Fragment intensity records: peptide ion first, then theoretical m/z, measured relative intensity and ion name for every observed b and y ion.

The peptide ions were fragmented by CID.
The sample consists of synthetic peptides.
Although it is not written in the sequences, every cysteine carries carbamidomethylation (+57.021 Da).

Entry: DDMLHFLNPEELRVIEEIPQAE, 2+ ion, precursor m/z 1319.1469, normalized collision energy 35
444.209;44 = y4
557.293;6 = y5
612.245;18 = b5
686.336;1 = y6
713.383;2 = y12++
759.313;30 = b6
805.885;7 = b13++
815.378;3 = y7
855.419;5 = b14++
872.397;33 = b7
883.452;1 = y15++
911.961;3 = b15++
928.462;4 = y8
976.483;10 = b16++
986.440;42 = b8
1013.528;3 = y17++
1027.531;4 = y9
1041.004;81 = b17++
1082.058;13 = y18++
1083.493;24 = b9
1097.546;100 = b18++
1138.600;4 = y19++
1146.073;7 = b19++
1183.632;14 = y10
1204.120;20 = y20++
1210.102;22 = b20++
1212.535;8 = b10
1245.620;63 = b21++
1261.633;23 = y21++
1296.716;15 = y11

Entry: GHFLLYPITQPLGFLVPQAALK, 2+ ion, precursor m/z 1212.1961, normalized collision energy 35
342.156;2 = b3
455.240;5 = b4
568.324;20 = b5
627.382;37 = y6
726.451;5 = y7
731.388;56 = b6
828.440;4 = b7
839.535;4 = y8
847.006;3 = y16++
928.538;3 = y17++
941.524;8 = b8
986.603;3 = y9
1041.622;2 = y19++
1042.572;7 = b9
1043.625;9 = y10
1115.156;4 = y20++
1139.143;4 = b21++
1156.709;2 = y11
1170.631;28 = b10
1253.762;43 = y12
1267.683;2 = b11
1380.767;4 = b12
1381.820;7 = y13
1437.789;2 = b13
1482.868;13 = y14
1584.857;3 = b14
1595.952;3 = y15
1693.005;100 = y16
1697.941;4 = b15
1797.010;34 = b16
1856.068;23 = y17
1969.152;4 = y18

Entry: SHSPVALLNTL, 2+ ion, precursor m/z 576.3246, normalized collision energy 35
225.098;4 = b2
233.150;11 = y2
312.130;4 = b3
347.193;15 = y3
403.232;4 = b8++
460.277;43 = y4
508.251;19 = b5
510.777;100 = b10++
644.398;13 = y6
692.373;64 = b7
805.457;43 = b8
919.500;17 = b9
1020.547;2 = b10

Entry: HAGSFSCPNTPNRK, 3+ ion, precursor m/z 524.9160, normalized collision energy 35
209.103;19 = b2
257.658;2 = y4++
294.132;7 = b6++
303.214;2 = y2
308.182;3 = y5++
353.157;4 = b4
365.204;3 = y6++
413.730;38 = y7++
417.257;2 = y3
422.674;1 = b8++
479.695;2 = b9++
493.745;8 = y8++
500.225;14 = b5
514.310;42 = y4
537.261;3 = y9++
587.257;10 = b6
610.796;6 = y10++
615.357;14 = y5
654.312;6 = y11++
682.822;100 = y12++
713.818;6 = b13++
718.341;52 = y13++
729.400;19 = y6
747.288;32 = b7
826.453;27 = y7
958.384;2 = b9
1059.431;1 = b10

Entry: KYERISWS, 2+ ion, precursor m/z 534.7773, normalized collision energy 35
292.166;11 = b2
379.161;2 = y3
389.216;3 = b6++
421.208;9 = b3
470.730;5 = y7++
482.256;51 = b7++
492.245;7 = y4
577.309;9 = b4
648.346;16 = y5
690.393;10 = b5
777.425;48 = b6
940.452;100 = y7
963.505;3 = b7

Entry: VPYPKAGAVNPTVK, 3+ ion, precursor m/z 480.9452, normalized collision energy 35
197.128;10 = b2
329.200;5 = y6++
360.192;5 = b3
393.229;5 = y8++
442.255;24 = b9++
444.282;10 = y4
457.245;10 = b4
492.795;10 = y10++
541.322;62 = y11++
558.325;14 = y5
598.327;14 = b12++
622.854;76 = y12++
657.393;10 = y6
671.380;100 = y13++